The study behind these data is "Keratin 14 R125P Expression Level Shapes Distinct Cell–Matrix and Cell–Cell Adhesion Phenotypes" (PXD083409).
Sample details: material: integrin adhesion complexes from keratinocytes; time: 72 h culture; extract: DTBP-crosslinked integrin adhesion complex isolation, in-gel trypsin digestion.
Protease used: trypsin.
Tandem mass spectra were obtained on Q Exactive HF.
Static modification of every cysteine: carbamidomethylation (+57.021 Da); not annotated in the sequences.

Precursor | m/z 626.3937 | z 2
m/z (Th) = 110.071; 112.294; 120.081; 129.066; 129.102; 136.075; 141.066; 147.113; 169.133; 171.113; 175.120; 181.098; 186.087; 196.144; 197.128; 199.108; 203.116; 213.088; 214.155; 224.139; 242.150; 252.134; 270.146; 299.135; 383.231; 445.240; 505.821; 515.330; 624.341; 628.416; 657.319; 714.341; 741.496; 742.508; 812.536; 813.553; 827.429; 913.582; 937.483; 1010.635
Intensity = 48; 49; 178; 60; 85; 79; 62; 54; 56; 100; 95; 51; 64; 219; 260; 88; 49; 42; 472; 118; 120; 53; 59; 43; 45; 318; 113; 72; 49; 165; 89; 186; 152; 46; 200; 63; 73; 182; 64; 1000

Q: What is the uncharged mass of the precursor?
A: Using (m/z − 1.00728) × 2, the mass is 1250.773 Da.

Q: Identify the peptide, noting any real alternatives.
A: QLPTALLQVLR, probability 0.99

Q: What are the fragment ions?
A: 171.11 int. PT-CO, 175.12 y1, 181.10 int. PT-H2O, 199.11 int. PT, 214.16 a2, 224.14 b2-H2O, 242.15 b2, 252.13 int. PTA-H2O, 270.15 int. PTA, 383.23 int. LPTA, 505.82 y9 2+, 515.33 y4, 628.42 y5, 741.50 y6, 812.54 y7, 913.58 y8, 1010.64 y9

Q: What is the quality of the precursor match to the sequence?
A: Theory gives m/z 626.3928; the error is then +1.4 ppm.

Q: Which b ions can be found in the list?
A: b2.